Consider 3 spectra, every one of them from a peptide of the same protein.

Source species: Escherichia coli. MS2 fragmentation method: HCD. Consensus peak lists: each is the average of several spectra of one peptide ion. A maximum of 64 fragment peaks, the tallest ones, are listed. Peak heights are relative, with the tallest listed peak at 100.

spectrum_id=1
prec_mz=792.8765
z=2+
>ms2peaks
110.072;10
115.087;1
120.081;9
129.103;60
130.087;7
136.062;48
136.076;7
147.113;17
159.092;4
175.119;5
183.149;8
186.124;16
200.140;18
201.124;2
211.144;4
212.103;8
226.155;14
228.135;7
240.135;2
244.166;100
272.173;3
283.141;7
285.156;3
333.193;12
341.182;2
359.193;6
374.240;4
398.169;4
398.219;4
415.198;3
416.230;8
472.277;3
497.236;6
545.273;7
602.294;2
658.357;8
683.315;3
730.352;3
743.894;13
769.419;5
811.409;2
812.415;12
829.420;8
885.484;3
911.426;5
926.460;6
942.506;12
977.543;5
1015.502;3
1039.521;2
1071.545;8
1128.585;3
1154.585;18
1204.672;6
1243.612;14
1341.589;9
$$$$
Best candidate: FGKT[Phospho]EGGAVWLDPK
Certainty: 99%
Ions assigned: y1 (147.113), y2 (244.166), y3 (359.193), y4 (472.277), y5 (658.357), y8 (885.484), y9 (942.506), y10 (1071.545), b3 (333.193), b12 (1341.589), y1-H2O (129.103), y1-NH3 (130.087), y2-H2O (226.155), y3-H2O (341.182), y11-H3PO4 (1154.585), b4-H3PO4 (416.230), b5-H3PO4 (545.273), b6-H3PO4 (602.294), b8-H3PO4 (730.352), b9-H3PO4 (829.420), b10-H3PO4 (1015.502), b11-H3PO4 (1128.585), b12-H3PO4 (1243.612), precursor-H3PO4++ (743.894), int. GK (186.124), int. GAV (228.135), int. GGAV (285.156), int. WLD (415.198), Imm-F (120.081), Imm-W (159.092)

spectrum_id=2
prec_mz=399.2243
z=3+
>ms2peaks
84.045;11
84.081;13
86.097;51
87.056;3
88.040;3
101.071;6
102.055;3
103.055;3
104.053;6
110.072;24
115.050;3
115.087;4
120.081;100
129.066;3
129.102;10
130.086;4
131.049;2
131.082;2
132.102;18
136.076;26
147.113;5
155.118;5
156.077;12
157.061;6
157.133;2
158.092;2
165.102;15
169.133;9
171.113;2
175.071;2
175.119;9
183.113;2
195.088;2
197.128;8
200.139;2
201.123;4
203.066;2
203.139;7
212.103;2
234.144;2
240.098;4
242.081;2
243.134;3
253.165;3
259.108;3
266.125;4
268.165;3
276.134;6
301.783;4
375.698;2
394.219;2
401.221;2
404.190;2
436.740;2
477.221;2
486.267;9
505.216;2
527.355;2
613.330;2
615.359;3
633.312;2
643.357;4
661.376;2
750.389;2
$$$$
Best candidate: FQQAGHKPVAL
Certainty: 99%
Ions assigned: y1 (132.102), y2 (203.139), y5 (527.355), b2 (276.134), b3 (404.190), b2-NH3 (259.108), int. AG (129.066), int. PV-CO (169.133), int. VA (171.113), int. GH (195.088), int. PV (197.128), int. AGH (266.125), int. PVA (268.165), int. AGHK (394.219), Imm-Q-NH3 (84.045), Imm-K-NH3 (84.081), Imm-L/I (86.097), Imm-Q (101.071), Imm-H (110.072), Imm-F (120.081)

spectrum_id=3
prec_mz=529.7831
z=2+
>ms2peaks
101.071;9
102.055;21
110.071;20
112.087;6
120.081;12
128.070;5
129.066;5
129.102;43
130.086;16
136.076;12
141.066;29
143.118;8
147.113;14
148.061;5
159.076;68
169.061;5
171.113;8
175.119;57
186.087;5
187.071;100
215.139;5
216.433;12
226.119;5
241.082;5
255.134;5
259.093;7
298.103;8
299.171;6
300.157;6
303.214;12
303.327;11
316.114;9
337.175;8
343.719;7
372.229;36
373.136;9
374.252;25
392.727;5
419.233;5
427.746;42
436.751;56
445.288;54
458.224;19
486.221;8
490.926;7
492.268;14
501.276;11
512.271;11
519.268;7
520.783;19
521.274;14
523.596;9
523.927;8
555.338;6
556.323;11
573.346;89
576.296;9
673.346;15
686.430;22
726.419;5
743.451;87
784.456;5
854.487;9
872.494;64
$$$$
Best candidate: GEEGLQAAKR
Certainty: 99%
Ions assigned: y1 (175.119), y2 (303.214), y3 (374.252), y4 (445.288), y5 (573.346), y6 (686.430), y6++ (343.719), y7 (743.451), y7++ (372.229), y8 (872.494), y8++ (436.751), y9++ (501.276), b2 (187.071), b3 (316.114), b4 (373.136), b5 (486.221), y5-NH3 (556.323), y7-NH3 (726.419), y8-H2O (854.487), y8-H2O++ (427.746), y9-H2O++ (492.268), b2-H2O (169.061), b3-H2O (298.103), a2 (159.076), a5 (458.224), precursor-H2O++ (520.783), precursor-NH3++ (521.274), int. GL-CO (143.118), int. GL (171.113), int. EE-H2O (241.082), int. EE (259.093), int. GLQ (299.171), int. EGL (300.157), Imm-Q (101.071), Imm-E (102.055), Imm-R-NH3 (112.087)

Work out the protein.
Tyrosine--tRNA ligase (tyrS, P0AGJ9).

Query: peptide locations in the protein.
FQQAGHKPVAL (61-71), FGKTEGGAVWLDPK (236-249), GEEGLQAAKR (313-322).

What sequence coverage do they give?
35 out of 424 residues (8%).